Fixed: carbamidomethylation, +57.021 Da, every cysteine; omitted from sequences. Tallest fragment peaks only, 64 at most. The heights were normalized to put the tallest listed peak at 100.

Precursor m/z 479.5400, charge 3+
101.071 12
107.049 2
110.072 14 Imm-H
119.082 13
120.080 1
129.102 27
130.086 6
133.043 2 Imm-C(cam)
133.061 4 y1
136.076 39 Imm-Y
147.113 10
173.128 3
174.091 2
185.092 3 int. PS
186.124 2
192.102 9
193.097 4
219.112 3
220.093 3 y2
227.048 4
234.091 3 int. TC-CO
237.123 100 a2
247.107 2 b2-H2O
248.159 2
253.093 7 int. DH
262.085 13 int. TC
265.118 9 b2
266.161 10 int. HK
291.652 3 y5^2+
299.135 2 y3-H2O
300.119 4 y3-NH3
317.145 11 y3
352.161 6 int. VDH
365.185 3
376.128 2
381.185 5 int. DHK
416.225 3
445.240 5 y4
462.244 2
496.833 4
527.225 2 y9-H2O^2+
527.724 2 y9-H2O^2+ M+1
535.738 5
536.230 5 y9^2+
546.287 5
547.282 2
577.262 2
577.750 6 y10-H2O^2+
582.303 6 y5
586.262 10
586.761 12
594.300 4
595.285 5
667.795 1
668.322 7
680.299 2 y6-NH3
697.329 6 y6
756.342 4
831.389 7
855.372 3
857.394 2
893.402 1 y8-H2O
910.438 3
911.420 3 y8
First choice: TYTCN[Deamidated]VDHKPSN
Estimated probability: 80%
Other contenders: TYTCNVDHKPSN picked at isotope +1, probability 15%
The extra dalton could be deamidation or an isotope peak.
Neutral mass: 1435.598 Da

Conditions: Source organism: Homo sapiens. Sample conditions: material: serum antibodies; extract: desmoglein affinity-purified (bound) fraction; method: LC-MS/MS, Q Exactive Plus. Fragmented using HCD.